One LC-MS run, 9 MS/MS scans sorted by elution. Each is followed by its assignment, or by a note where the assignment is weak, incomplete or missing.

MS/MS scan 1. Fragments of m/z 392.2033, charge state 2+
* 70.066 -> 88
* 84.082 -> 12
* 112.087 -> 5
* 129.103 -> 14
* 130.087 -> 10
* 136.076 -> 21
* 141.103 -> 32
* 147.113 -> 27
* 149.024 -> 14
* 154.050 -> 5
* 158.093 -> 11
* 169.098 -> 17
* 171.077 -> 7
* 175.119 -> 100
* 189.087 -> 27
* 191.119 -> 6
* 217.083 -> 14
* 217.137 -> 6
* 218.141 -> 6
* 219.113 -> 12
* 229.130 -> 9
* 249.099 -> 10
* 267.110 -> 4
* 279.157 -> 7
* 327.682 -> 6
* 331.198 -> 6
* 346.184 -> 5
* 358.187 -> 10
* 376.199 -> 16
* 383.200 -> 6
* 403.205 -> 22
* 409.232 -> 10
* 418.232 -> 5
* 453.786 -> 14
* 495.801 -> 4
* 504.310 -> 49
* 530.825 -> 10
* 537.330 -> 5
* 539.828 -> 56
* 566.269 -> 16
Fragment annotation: imm. P at 70.066 | imm. K-17 at 84.082 | y1-18 at 129.103 | y1-17 at 130.087 | y1 at 147.113 | b2-18 at 249.099 | b2 at 267.110 | y6^2+ at 327.682 | y3 at 331.198 | precursor-18^2+ at 383.200 | y4 at 418.232
Putative IDs:
  EHVSPSK, favoured, 80%

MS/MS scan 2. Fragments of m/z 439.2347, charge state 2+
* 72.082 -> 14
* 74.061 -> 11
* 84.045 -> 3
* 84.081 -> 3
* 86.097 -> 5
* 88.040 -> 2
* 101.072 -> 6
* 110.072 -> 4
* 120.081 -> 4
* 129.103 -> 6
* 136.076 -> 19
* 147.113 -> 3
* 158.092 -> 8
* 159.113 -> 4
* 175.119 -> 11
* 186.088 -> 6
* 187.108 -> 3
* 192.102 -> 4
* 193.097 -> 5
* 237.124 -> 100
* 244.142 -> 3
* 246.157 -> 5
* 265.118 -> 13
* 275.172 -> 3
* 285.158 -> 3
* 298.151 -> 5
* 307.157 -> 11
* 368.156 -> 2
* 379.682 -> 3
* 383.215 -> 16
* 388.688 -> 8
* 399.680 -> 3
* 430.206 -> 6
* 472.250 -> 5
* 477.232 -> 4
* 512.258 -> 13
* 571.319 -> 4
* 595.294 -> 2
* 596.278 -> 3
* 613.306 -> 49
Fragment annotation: imm. V at 72.082 | imm. T at 74.061 | imm. K-17 at 84.081 | imm. L/I at 86.097 | y1-18 at 129.103 | y1 at 147.113 | a2 at 159.113 | b2 at 187.108 | y3 at 275.172 | y5 at 477.232
Putative IDs:
  VSTLSN[+0.9840]GAK, outside chance, 35%

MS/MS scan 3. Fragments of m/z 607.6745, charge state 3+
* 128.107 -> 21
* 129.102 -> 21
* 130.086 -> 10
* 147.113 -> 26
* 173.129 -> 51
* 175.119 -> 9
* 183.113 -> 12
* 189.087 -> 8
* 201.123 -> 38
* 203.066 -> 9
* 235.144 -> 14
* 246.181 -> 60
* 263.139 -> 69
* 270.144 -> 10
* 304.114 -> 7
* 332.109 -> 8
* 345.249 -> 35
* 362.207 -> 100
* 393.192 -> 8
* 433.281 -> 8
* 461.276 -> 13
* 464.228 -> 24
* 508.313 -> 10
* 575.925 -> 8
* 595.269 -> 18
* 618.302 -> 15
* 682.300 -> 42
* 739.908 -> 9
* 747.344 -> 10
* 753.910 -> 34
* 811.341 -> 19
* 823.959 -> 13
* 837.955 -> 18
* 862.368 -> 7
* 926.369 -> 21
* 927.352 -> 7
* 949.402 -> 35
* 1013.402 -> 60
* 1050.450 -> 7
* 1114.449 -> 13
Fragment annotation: y1-18 at 129.102 | y1-17 at 130.086 | y1 at 147.113 | y2-17 at 201.123 | y17^2+ at 739.908 | b17^2+ at 753.910 | b19^2+ at 837.955
Putative IDs:
  VSRPAAAAAVSRPASGGPAK, uncertain, 60%

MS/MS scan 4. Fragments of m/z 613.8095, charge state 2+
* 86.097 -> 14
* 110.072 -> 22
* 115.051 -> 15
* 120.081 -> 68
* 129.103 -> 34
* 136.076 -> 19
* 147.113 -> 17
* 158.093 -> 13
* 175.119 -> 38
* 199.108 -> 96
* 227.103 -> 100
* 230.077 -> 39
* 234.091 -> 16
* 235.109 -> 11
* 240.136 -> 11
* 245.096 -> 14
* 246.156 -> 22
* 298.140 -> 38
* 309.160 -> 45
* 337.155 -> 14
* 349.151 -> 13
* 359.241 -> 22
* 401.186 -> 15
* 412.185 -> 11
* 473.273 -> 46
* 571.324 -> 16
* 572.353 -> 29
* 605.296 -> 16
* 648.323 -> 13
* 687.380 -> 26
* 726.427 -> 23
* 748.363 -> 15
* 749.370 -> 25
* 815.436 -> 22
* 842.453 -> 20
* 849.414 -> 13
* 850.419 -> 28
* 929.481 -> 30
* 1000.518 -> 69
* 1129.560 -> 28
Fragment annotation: imm. L/I at 86.097 | y1-17 at 158.093 | y1 at 175.119 | a2 at 199.108 | b2 at 227.103 | DN internal at 230.077 | y2 at 246.156 | b3 at 298.140 | y3 at 359.241 | b4 at 412.185 | y5 at 572.353 | precursor-17^2+ at 605.296 | y6 at 687.380 | y7 at 815.436 | y8 at 929.481 | y9 at 1000.518 | y10 at 1129.560
Putative IDs:
  PEANQDNVLAR, secure, 99%

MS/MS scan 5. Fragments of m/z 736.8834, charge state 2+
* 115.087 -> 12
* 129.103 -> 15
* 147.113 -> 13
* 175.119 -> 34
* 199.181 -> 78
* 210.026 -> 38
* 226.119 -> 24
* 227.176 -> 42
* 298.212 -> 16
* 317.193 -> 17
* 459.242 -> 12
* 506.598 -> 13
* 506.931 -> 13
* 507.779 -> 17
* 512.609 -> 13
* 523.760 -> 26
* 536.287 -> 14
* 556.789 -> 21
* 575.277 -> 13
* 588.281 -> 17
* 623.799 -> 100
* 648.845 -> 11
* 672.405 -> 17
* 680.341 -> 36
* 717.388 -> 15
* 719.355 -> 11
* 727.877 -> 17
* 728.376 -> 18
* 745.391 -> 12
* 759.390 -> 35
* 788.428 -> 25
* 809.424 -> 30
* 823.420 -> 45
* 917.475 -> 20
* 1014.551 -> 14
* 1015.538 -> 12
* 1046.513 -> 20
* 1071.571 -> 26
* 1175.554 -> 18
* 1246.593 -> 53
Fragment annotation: y1 at 175.119 | a2 at 199.181 | b2 at 227.176 | b3 at 298.212 | y3 at 317.193 | y8^2+ at 459.242 | y9^2+ at 523.760 | y5 at 575.277 | y10^2+ at 588.281 | y11^2+ at 623.799 | y12^2+ at 680.341 | y6 at 717.388 | precursor-18^2+ at 727.877 | precursor-17^2+ at 728.376 | y7 at 788.428 | y8 at 917.475 | y9 at 1046.513 | y10 at 1175.554 | y11 at 1246.593
Putative IDs:
  LIAEEEAK[+14.0157]EEAAR, probable, 85%

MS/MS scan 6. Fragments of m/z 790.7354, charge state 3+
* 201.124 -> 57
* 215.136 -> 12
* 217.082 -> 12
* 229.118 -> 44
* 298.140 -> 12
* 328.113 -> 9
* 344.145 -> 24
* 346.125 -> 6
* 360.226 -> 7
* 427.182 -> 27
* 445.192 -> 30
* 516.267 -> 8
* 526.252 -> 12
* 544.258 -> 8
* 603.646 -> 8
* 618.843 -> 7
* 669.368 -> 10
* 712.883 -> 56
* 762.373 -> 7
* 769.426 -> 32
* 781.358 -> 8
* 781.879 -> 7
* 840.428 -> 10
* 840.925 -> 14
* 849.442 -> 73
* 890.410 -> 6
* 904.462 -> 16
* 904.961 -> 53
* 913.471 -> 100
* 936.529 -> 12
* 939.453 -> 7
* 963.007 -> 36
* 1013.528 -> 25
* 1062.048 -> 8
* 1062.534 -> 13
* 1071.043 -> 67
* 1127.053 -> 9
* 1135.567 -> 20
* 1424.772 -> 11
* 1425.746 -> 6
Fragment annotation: a2 at 201.124 | DT internal at 217.082 | b2 at 229.118 | EDT-18 internal at 328.113 | b3 at 344.145 | EDT internal at 346.125 | y3 at 360.226 | b4-18 at 427.182 | b4 at 445.192 | a5 at 516.267 | b5-18 at 526.252 | b5 at 544.258 | y12^2+ at 618.843 | y13^2+ at 669.368 | y14^2+ at 712.883 | y15^2+ at 769.426 | y16-17^2+ at 840.925 | y16^2+ at 849.442 | y17-18^2+ at 904.462 | y17-17^2+ at 904.961 | y17^2+ at 913.471 | y9 at 936.529 | y18^2+ at 963.007 | y19^2+ at 1013.528 | y20-17^2+ at 1062.534 | y20^2+ at 1071.043 | y21-17^2+ at 1127.053 | y21^2+ at 1135.567 | y14 at 1424.772
Putative IDs:
  VEDTVQC[+57.0215]ISTSGRPGHATLNVK isolated at M+1, secure, 99%

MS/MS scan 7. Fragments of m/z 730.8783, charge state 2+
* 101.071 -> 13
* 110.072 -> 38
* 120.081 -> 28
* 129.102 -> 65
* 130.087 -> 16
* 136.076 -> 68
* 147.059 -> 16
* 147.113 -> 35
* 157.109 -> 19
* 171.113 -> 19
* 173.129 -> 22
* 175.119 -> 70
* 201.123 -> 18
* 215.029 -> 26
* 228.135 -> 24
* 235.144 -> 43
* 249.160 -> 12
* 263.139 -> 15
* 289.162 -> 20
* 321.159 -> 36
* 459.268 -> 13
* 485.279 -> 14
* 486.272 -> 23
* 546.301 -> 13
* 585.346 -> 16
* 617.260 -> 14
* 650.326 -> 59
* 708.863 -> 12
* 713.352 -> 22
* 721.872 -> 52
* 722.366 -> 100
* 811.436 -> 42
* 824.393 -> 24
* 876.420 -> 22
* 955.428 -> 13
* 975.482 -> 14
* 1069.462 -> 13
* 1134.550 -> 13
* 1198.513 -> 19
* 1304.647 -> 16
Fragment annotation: imm. F at 120.081 | y1-18 at 157.109 | y1 at 175.119 | b4 at 486.272 | b5 at 585.346 | y6 at 650.326 | precursor-18^2+ at 721.872 | precursor-17^2+ at 722.366 | b7 at 811.436 | y8 at 876.420 | y9 at 975.482 | y12 at 1304.647
Putative IDs:
  RTVEVPEPSFGSR, probable, 85%

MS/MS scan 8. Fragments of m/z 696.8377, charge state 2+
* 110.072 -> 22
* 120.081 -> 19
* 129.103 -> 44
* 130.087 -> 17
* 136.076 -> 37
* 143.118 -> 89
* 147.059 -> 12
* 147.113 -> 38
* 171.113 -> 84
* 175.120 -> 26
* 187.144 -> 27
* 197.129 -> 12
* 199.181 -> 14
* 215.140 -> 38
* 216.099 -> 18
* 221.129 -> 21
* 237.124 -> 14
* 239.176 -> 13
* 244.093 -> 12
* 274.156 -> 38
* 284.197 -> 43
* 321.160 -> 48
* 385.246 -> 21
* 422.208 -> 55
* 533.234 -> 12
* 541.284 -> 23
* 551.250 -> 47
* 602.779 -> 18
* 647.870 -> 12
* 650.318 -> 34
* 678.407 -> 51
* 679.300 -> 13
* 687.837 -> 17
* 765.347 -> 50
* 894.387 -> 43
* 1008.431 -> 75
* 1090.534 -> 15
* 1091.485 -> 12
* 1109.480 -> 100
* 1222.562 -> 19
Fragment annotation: y1-18 at 129.103 | y1-17 at 130.087 | a2 at 143.118 | y1 at 147.113 | b2 at 171.113 | LT-28 internal at 187.144 | LT-18 internal at 197.129 | LT internal at 215.140 | TN internal at 216.099 | NE internal at 244.093 | b3 at 284.197 | y2 at 321.160 | b4 at 385.246 | y3 at 422.208 | y4-18 at 533.234 | y4 at 551.250 | y10-18^2+ at 602.779 | y5 at 650.318 | precursor-18^2+ at 687.837 | y6 at 765.347 | y7 at 894.387 | y8 at 1008.431 | y9 at 1109.480 | y10 at 1222.562
Putative IDs:
  GLLTNEDVETC[+71.0371]K, probable, 90%

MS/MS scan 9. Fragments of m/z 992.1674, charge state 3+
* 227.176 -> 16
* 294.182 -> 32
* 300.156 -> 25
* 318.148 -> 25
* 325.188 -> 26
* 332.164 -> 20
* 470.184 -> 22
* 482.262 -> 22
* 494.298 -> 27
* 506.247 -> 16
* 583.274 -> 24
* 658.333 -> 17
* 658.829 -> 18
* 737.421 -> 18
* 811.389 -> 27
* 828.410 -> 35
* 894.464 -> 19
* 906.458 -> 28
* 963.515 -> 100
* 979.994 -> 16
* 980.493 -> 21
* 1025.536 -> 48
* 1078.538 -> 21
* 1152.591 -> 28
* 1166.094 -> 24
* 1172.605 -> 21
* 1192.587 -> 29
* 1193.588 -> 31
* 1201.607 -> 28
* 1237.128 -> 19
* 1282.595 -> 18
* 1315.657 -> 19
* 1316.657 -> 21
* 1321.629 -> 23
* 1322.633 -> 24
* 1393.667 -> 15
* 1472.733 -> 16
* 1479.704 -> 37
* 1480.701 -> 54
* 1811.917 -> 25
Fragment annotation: b3 at 318.148 | AM[+15.9949]L internal at 332.164 | y16^2+ at 906.458 | y17^2+ at 979.994 | y17^2+ isotope at 980.493 | y10 at 1025.536 | y20^2+ at 1166.094 | y11 at 1172.605 | y21-18^2+ at 1192.587 | y21^2+ at 1201.607 | y22^2+ at 1237.128 | y13 at 1472.733 | y16 at 1811.917
Putative IDs:
  VAM[+15.9949]LAAAGW[+15.9949]IFPEIYHFPGNTVLGPDR, uncertain, 40%

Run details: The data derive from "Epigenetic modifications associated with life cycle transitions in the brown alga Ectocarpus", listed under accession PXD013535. The sample was sourced from Ectocarpus siliculosus. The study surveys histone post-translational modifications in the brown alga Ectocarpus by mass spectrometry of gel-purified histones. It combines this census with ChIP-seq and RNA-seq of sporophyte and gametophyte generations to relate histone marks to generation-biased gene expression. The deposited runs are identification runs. The sample: strain: Ec32; material: histones from isolated nuclei; extract: acid-extracted histones, SDS-PAGE gel band, protease digest. The proteins had been digested by trypsin. MS2 spectra: HCD, acquired on Q Exactive HF-X.